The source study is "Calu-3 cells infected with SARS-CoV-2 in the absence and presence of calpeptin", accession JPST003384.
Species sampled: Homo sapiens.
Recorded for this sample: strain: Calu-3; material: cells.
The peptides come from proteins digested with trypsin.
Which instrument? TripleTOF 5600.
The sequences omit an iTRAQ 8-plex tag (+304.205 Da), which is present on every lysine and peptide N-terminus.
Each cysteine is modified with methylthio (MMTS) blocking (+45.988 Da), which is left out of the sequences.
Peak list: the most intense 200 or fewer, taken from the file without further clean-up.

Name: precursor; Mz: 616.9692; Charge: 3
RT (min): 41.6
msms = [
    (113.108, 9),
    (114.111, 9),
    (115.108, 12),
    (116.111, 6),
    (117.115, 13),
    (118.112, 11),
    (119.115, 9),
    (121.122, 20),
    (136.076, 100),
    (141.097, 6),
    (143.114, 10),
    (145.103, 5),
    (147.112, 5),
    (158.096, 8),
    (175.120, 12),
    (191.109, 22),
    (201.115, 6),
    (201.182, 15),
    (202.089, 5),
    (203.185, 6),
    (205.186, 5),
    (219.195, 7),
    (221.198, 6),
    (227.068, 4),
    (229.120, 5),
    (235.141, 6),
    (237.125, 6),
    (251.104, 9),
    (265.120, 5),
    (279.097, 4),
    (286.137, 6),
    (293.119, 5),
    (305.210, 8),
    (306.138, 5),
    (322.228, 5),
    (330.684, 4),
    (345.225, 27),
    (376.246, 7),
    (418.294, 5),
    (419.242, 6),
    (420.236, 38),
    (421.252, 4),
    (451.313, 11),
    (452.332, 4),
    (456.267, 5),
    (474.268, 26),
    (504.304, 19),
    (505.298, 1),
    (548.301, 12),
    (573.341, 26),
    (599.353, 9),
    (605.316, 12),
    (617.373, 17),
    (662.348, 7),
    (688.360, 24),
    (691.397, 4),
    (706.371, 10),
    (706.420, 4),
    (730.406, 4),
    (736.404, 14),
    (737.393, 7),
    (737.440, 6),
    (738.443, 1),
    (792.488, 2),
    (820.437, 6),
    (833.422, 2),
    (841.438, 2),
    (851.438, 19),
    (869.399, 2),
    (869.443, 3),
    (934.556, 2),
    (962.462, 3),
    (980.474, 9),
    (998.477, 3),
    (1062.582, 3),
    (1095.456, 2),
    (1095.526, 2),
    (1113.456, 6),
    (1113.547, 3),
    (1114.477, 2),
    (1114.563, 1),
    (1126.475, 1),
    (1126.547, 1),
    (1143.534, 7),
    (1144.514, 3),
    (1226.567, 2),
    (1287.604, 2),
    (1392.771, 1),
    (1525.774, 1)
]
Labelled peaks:
- 175.12: y1 +R
- 345.23: y3 +GL
- 474.27: y4 +E
- 573.34: y5 +V
- 736.40: y6 +Y
- 851.44: y7 +D
- 980.47: y8 +E
- 1143.53: y9 +Y
- 420.24: b1 +D
- 548.30: b2 +Q
- 605.32: b3 +G
- 706.37: b4 +T
- 869.44: b5 +Y
- 998.48: b6 +E
- 158.10: y1-NH3
- 456.27: y4-H2O
- 229.12: y4-NH3++
- 833.42: y7-H2O
- 962.46: y8-H2O
- 1226.57: y10-H2O
- 688.36: b4-H2O
- 841.44: a5
- 237.13: internal-TY-CO
- 251.10: internal-DY-CO
- 265.12: internal-TY
- 279.10: internal-DY
- 136.08: imm. Y
- 113.11: tag reporter
- 114.11: tag reporter
- 115.11: tag reporter
- 116.11: tag reporter
- 117.12: tag reporter
- 118.11: tag reporter
- 119.12: tag reporter
- 121.12: tag reporter
Call: DQGTYEDYVEGLR 99%
Modifications: only the fixed ones | Formula: C73[13C]7H121N20[15N]O29 | Calculated mass: 1847.8844 Da | Precursor error: +0.7 ppm | Matched intensity: 62% | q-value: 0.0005 | Protein's organism: Homo sapiens | Stretches of unproven order: G11-L12